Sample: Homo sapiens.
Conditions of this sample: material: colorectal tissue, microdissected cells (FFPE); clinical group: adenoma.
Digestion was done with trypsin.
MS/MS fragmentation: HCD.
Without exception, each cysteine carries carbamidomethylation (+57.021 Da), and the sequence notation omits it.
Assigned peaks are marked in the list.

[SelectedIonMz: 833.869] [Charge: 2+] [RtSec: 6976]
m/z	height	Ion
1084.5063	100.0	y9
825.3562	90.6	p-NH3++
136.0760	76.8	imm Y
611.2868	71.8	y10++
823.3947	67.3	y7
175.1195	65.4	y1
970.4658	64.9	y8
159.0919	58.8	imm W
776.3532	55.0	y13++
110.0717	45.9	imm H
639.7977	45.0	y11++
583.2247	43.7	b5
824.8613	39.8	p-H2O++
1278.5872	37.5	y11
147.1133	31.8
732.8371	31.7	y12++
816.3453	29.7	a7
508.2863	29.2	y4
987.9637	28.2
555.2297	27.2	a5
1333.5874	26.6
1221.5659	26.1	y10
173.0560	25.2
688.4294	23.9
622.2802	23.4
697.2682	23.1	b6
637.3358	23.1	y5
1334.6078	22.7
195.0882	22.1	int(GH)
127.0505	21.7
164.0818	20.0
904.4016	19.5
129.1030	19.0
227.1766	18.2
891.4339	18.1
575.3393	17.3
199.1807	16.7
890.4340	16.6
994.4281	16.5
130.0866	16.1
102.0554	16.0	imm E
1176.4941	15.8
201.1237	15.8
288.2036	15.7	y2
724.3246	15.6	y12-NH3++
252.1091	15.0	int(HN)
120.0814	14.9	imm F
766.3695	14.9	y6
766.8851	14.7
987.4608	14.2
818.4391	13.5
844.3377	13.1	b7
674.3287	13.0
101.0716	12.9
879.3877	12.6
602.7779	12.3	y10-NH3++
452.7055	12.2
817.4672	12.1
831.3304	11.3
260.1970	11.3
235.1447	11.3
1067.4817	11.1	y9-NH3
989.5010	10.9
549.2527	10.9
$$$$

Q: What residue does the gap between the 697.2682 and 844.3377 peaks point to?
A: For a gap of 147.0695, the match is phenylalanine (F), with residue mass 147.0684.

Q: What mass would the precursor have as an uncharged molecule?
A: Mass (neutral) 1665.723 Da, computed as (m/z − 1.00728) × 2.

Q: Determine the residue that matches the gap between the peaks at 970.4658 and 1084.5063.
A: The difference is 114.0405, which corresponds to asparagine (N), residue mass 114.0429.

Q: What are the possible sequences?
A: N[Deamidated]SWGHNFGEEGYIR [0.99]

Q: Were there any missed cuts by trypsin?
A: Missed sites: 0.